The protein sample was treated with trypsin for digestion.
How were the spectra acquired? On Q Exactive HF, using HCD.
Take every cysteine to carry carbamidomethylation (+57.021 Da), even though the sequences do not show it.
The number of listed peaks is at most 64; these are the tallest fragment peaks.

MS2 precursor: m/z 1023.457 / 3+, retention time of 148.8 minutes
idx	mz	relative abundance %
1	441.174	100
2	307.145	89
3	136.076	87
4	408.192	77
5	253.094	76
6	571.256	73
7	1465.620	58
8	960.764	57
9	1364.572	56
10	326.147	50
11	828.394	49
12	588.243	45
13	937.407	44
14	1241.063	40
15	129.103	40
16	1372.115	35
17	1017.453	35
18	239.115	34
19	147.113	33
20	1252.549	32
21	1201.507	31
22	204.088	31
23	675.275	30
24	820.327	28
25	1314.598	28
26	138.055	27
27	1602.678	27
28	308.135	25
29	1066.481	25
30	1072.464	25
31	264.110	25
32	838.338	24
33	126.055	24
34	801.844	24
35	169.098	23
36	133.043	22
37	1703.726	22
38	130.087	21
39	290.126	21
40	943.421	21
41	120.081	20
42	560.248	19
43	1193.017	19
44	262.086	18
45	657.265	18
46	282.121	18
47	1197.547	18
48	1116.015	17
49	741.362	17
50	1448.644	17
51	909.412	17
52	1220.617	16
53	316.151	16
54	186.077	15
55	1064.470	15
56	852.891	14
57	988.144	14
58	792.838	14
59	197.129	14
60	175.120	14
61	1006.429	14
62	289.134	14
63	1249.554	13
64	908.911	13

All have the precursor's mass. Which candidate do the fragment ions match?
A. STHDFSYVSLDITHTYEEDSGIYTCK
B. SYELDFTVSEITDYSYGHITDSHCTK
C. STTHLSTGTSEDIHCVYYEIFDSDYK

A
Count of matched b and y ions: 30 for A, 2 for B and 1 for C.

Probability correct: 99%
What each peak is:
b4: 441.17
y2: 307.15
imm Y: 136.08
y3: 408.19
int HD: 253.09
y4: 571.26
y12: 1465.62
y24+++: 960.76
y11: 1364.57
b3: 326.15
y7: 828.39
b5: 588.24
b8: 937.41
y21++: 1241.06
y1-H2O: 129.10
y23++: 1372.12
prec-H2O+++: 1017.45
int TH: 239.12
y1: 147.11
b11: 1252.55
y10: 1201.51
b6: 675.28
b7-H2O: 820.33
y22++: 1314.60
y13: 1602.68
b3-H2O: 308.14
y18++: 1066.48
y9: 1072.46
b7: 838.34
y13++: 801.84
imm C(cam): 133.04
y14: 1703.73
y1-NH3: 130.09
y8: 943.42
imm F: 120.08
a5: 560.25
b21++: 1193.02
int TC: 262.09
b6-H2O: 657.27
y20++: 1197.55
y19++: 1116.02
y6: 741.36
a8: 909.41
int SLD: 316.15
y13-H2O++: 792.84
b9-H2O: 1006.43
y2-H2O: 289.13
b22++: 1249.55
y15++: 908.91